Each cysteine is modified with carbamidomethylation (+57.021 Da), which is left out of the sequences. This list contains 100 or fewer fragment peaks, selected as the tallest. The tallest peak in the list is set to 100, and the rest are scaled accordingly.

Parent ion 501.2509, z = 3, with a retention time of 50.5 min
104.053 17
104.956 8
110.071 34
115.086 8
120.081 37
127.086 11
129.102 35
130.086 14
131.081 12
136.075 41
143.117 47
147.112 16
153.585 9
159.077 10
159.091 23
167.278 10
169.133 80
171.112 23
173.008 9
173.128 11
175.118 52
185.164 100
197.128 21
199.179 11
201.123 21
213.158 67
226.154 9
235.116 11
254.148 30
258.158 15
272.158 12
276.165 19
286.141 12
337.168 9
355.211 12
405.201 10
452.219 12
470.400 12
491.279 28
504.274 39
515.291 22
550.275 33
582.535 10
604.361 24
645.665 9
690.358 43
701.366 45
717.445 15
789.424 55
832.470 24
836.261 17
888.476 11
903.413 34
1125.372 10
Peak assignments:
175.118  y1
515.291  y4
701.366  y5
903.413  y7
452.219  y7++
550.275  y9++
159.077  b2
272.158  b3
254.148  b3-H2O
131.081  a2
104.053  Imm-M
159.091  Imm-W
Sequence: ASIMPVSDWPKDR, 0.99
Modified residues: none
Chemical formula: C66H104N18O20S
Calculated mass: 1500.7395 Da
Organism: Nitrospira moscoviensis
Residues whose order the peaks leave open: A1-S2, P5-V6, S7-D8, P10-D12
Probable second peptide in the scan: GLDLISGTVK (2+), giving y1 147.112, b2 171.112, b3 286.141, y5 491.279, y6 604.361, y7 717.445, y8 832.470

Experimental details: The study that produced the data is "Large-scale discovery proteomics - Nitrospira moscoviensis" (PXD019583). Source organism: Nitrospira moscoviensis. Sample details: run type: fraction series; strain: M-1; genome: NZ_CP011801.1; material: cells; medium: NOB mineral salts medium with nitrite; setting: membrane bioreactor, steady state; extract: soluble protein fraction, high pH reversed-phase fractionated; fraction: high pH fraction 8. Cleaved with trypsin. Data acquired on Q Exactive.